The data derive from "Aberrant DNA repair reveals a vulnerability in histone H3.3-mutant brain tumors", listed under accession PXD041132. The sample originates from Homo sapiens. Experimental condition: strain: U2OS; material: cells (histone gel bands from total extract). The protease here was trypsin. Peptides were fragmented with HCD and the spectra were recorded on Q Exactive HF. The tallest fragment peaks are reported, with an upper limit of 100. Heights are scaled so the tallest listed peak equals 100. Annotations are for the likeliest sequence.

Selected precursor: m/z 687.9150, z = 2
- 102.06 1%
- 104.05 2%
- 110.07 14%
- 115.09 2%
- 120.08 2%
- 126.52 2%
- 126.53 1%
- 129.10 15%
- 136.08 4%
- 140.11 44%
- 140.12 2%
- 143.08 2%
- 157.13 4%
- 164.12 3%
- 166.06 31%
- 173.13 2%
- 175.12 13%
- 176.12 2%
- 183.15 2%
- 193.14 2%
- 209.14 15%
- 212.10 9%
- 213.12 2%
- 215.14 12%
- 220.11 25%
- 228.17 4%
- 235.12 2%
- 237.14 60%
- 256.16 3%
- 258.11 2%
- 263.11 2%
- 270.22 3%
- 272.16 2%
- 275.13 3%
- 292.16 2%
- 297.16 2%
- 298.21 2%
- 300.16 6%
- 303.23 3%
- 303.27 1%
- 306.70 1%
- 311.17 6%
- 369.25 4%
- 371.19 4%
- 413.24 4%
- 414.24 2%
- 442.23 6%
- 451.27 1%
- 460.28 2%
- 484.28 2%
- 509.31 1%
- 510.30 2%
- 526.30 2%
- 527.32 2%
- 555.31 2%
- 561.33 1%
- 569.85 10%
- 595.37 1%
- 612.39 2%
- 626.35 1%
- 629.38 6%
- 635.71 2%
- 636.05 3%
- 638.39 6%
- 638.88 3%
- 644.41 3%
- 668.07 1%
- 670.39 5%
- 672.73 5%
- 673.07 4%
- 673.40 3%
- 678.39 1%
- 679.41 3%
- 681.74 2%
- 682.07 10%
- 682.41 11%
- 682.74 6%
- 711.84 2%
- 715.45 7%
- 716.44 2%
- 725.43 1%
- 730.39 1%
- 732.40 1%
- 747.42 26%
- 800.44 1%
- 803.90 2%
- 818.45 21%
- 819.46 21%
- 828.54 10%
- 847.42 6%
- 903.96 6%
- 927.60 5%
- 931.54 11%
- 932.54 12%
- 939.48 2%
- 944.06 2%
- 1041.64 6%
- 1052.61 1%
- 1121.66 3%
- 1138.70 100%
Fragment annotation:
  175.12 y1 +R
  460.28 y4 +ALT
  644.41 y5 +K[Propionyl]
  715.45 y6 +A
  828.54 y7 +L
  927.60 y8 +V
  1041.64 y9 +N
  1138.70 y10 +P
  569.85 y10^2
  638.39 y11^2 +H
  237.14 b2 +VH
  1121.66 y10-17
  629.38 y11-18^2
  209.14 a2
  679.41 precursor-17^2
  311.17 PNV internal
  369.25 LAK[Propionyl] internal
  110.07 imm. H
Call: VHPNVLAK[Propionyl]ALTR (strong)
Modifications: propionylation on K8 | Chemical formula: C62H107N19O16 | Calculated mass: 1373.8143 Da | Cleavages seen: 9 of 11 | Protein: Pseudouridylate synthase RPUSD4, mitochondrial (RPUSD4, Q96CM3) | Neutral mass: 1373.815 Da